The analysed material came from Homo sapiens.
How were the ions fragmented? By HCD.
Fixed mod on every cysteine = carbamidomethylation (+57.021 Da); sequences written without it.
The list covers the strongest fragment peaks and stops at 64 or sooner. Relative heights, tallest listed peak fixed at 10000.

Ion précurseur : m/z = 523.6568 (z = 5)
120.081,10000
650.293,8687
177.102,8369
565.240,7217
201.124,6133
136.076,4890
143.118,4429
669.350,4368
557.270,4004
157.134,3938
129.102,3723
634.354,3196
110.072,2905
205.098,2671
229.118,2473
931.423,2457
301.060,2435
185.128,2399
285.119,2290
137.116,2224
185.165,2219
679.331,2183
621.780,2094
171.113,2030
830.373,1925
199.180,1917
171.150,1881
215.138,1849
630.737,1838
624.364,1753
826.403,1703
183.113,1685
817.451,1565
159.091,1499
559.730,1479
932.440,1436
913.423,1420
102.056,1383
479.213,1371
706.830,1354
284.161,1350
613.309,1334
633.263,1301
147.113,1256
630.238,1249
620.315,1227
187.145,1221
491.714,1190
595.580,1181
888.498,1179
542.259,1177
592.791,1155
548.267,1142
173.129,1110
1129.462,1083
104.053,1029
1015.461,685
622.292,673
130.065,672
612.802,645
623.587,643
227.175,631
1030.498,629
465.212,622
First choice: ALCDRDVTVTAIGIGDMFHEKHE
Certainty: very high, 99%
PTMs: only the fixed ones; Formula: C111H176N32O37S2; Precursor mass error: +6.1 ppm; Intensity explained: 40%; Backbone bonds with an ion: 11 of 22; From protein: Collagen alpha-2(VI) chain (COL6A2, P12110); Protein positions: 746-768
Explained peaks:
  102.056 Imm-E
  104.053 Imm-M
  110.072 Imm-H
  120.081 Imm-F
  157.134 a2
  185.128 b2
  285.119 y2
  479.213 y7²⁺
  542.259 y4
  557.270 b10-H2O²⁺
  565.240 y9²⁺
  592.791 b11-H2O²⁺
  621.780 y10²⁺
  650.293 y11²⁺
  706.830 y12²⁺
  830.373 b7
  913.423 b8-H2O
  931.423 b8
  1030.498 b9
  1129.462 y9